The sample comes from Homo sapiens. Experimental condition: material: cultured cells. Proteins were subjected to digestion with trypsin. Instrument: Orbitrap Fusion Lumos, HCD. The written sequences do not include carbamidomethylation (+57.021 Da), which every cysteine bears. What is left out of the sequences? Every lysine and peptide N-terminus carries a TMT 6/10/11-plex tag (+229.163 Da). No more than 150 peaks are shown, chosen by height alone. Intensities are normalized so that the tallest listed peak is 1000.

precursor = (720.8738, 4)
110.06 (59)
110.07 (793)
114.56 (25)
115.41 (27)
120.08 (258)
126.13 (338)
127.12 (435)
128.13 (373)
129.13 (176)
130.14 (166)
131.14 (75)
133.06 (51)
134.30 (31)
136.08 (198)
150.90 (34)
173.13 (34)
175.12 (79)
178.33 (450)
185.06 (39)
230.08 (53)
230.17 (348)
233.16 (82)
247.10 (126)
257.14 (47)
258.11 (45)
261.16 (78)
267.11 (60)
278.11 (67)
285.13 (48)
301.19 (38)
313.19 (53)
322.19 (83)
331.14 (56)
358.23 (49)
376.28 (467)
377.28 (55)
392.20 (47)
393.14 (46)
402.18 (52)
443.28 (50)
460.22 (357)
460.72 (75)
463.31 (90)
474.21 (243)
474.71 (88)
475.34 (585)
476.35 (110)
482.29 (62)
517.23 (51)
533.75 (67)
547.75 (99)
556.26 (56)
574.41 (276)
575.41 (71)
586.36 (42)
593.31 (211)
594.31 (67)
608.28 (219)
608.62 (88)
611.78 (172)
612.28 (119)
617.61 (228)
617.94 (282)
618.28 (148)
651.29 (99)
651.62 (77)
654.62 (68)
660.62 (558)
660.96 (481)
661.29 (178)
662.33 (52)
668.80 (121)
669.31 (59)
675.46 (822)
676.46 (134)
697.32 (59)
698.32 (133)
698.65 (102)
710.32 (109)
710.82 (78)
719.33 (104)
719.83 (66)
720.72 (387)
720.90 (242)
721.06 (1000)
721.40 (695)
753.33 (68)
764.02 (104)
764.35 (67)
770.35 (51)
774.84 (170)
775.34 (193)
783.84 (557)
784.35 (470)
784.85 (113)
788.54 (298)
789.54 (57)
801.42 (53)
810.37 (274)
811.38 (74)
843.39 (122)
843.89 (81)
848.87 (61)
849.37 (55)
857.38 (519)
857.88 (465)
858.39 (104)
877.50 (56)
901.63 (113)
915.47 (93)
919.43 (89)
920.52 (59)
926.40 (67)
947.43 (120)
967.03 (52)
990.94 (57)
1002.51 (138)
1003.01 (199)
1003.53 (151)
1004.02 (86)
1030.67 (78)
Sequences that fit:
1. FTDCGHFQNTEFHELITVVK: 99%
Mods: only the fixed ones
Chemical formula: C125[13C]8H200N30[15N]2O37S
Calculated mass: 2879.4682 Da
Cleavages seen: 15 of 19
Protein: Serine hydrolase RBBP9 (RBBP9, O75884)
Residues: 160-179
Species: Homo sapiens
Ions assigned: 110.07 H immonium, 120.08 F immonium, 126.13 tag reporter, 127.12 tag reporter, 128.13 tag reporter, 129.13 tag reporter, 130.14 tag reporter, 131.14 tag reporter, 230.17 cleaved tag, 257.14 int(HF-CO), 267.11 int(HE), 285.13 int(HF), 376.28 y1, 377.28 y1 isotope, 474.21 b6++, 474.71 b6++ isotope, 475.34 y2, 476.35 y2 isotope, 547.75 b7++, 574.41 y3, 593.31 b3, 594.31 b3 isotope, 611.78 b8++, 612.28 b8++ isotope, 617.61 b13+++, 617.94 b13+++ isotope, 618.28 b13+++ 2nd isotope, 660.62 b14+++, 660.96 b14+++ isotope, 661.29 b14+++ 2nd isotope, 668.80 b9++, 669.31 b9++ isotope, 675.46 y4, 676.46 y4 isotope, 698.32 b15+++, 698.65 b15+++ isotope, 710.32 b10-H2O++, 710.82 b10-H2O++ isotope, 774.84 b11-H2O++, 775.34 b11-NH3++, 783.84 b11++, 784.35 b11++ isotope, 784.85 b11++ 2nd isotope, 788.54 y5, 789.54 y5 isotope, 810.37 b5, 848.87 b12-NH3++, 849.37 b12-NH3++ isotope, 857.38 b12++, 857.88 b12++ isotope, 858.39 b12++ 2nd isotope, 901.63 y6, 919.43 a6, 947.43 b6, 1030.67 y7